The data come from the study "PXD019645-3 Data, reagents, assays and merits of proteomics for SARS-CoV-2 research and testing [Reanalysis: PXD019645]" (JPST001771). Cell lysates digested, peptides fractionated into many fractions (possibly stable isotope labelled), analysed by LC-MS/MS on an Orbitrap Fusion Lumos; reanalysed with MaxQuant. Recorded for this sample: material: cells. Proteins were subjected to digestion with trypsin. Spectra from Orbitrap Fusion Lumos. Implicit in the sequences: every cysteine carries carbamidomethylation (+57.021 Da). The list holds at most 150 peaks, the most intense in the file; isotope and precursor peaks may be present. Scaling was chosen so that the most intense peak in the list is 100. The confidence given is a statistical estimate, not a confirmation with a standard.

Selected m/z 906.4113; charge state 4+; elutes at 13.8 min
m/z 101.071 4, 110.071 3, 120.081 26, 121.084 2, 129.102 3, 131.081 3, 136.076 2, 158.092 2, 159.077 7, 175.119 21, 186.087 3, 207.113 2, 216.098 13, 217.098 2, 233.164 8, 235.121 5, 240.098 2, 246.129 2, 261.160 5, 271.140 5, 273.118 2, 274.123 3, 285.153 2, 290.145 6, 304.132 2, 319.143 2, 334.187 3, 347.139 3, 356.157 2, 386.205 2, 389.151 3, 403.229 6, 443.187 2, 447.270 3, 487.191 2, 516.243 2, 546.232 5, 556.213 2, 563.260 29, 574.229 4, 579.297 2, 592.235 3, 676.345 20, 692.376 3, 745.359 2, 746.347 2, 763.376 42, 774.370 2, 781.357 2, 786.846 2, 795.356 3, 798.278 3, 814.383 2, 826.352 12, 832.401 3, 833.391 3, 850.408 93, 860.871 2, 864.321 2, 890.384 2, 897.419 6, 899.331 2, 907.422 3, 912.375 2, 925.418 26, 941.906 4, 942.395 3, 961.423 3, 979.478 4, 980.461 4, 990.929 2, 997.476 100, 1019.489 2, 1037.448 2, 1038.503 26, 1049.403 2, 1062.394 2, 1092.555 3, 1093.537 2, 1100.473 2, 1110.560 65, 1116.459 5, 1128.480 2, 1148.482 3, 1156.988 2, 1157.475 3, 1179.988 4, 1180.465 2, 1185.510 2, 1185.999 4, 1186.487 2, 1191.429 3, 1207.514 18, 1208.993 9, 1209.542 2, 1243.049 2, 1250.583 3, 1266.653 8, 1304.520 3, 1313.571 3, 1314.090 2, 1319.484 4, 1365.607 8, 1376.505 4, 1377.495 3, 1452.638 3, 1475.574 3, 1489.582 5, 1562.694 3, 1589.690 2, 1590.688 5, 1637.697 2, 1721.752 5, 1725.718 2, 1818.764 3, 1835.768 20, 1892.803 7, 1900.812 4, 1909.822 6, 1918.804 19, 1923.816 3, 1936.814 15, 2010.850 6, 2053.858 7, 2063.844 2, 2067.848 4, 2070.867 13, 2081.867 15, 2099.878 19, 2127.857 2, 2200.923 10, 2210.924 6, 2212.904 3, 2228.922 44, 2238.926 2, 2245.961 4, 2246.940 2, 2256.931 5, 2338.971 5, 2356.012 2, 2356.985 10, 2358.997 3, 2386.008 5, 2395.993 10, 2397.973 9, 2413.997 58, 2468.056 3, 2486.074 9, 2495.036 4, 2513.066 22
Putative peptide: TGGMSASPHVLPDDSHMDTYEQGVLFSSLCLDR
Probability: 0.99
Modified residues: only the fixed ones
Monoisotopic mass: 3621.6174 Da
Error: -0.4 ppm
Explained intensity: 77%
Cleavages seen: 27 of 32
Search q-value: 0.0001
Order not fixed by the main ion series: T1-G2, S5-S7, P8-H9, P12-D13
Identified fragments:
997.476 y(8)
850.408 y(7)
1110.560 y(9)
2413.997 b(23)
2228.922 b(21)
763.376 y(6)
563.260 y(4)
1038.503 b(11)
120.081 Imm-F
925.418 b(10)
2513.066 b(24)
175.119 y(1)
676.345 y(5)
1835.768 b(18)
1918.804 b(19)-H2O
2099.878 b(20)
1207.514 b(23) 2+
1936.814 b(19)
2081.867 b(20)-H2O
216.098 b(3)
826.352 b(9)
2356.985 b(22)
2395.993 b(23)-H2O
2200.923 a(21)
233.164 int LF-CO
1365.607 b(14)
1266.653 y(11)
159.077 b(2)
2210.924 b(21)-H2O
897.419 a(10)
403.229 y(3)
290.145 y(2)
2386.008 a(23)
235.121 int PH
261.160 int LF
2338.971 b(22)-H2O
546.232 y(4)-NH3
574.229 b(7)-H2O
101.071 Imm-Q
110.071 Imm-H
131.081 a(2)
1313.571 b(25) 2+
347.139 b(4)
389.151 int CLD
1250.583 b(13)
795.356 b(16) 2+
447.270 int PHVL
274.123 int LC
186.087 int QG
1092.555 y(9)-H2O
334.187 int PHV
1452.638 b(15)
592.235 b(7)
832.401 y(7)-H2O
136.076 Imm-Y
386.205 y(3)-NH3
121.084 Imm-F iso1
158.092 y(1)-NH3
860.871 b(17) 2+
1093.537 y(9)-NH3
319.143 a(4)
1589.690 b(16)
2356.012 y(20)-NH3
745.359 y(6)-H2O
487.191 b(6)-H2O
746.347 y(6)-NH3
273.118 y(2)-NH3
285.153 int QGV
246.129 int LC-CO